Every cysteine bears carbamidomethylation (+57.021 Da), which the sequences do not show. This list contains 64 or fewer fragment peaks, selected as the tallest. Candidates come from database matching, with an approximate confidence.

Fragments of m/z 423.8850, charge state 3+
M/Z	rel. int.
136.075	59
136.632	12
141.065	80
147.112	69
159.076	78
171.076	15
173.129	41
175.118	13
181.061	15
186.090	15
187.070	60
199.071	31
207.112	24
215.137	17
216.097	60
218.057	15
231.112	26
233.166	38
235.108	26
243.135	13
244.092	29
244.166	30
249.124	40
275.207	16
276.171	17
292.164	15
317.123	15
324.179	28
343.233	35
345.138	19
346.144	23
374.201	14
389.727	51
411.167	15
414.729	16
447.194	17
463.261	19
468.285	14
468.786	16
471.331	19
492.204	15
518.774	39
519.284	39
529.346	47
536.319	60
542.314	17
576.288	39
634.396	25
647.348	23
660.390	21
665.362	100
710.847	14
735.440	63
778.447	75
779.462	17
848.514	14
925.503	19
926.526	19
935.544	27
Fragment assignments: 665.362 is y5 | 778.447 is y6 | 147.112 is y1 | 536.319 is y4 | 216.097 is b2 | 389.727 is y6++ | 576.288 is y9-NH3++ | 519.284 is y4-NH3 | 518.774 is y8-H2O++ | 199.071 is b2-NH3 | 324.179 is y5-H2O++ | 647.348 is y5-H2O | 345.138 is b3 | 463.261 is y7++ | 925.503 is y7 | 275.207 is y2 | 492.204 is b4
Call: TNEFLENFKK (99%)
Mods: none; Molecular formula: C58H88N14O18; Calculated mass: 1268.6401 Da; Precursor error: -5.5 ppm; Explained intensity: 38%; Cleavages seen: 7 of 9; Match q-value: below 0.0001; Protein match: Nipsnap homolog 3B (LOC100760938, A0A8C2MY18); Residues: 49-58; Organism: Cricetulus griseus; Precursor neutral mass: 1268.633 Da

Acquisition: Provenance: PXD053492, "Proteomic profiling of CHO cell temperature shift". The sample derives from Cricetulus griseus. Experimental condition: strain: CHO-K1 (monoclonal antibody producing); material: cells; medium: SFM-II; treatment: 37 °C (no shift). Cleavage enzyme: trypsin. Fragmentation: HCD; instrument: Orbitrap Eclipse.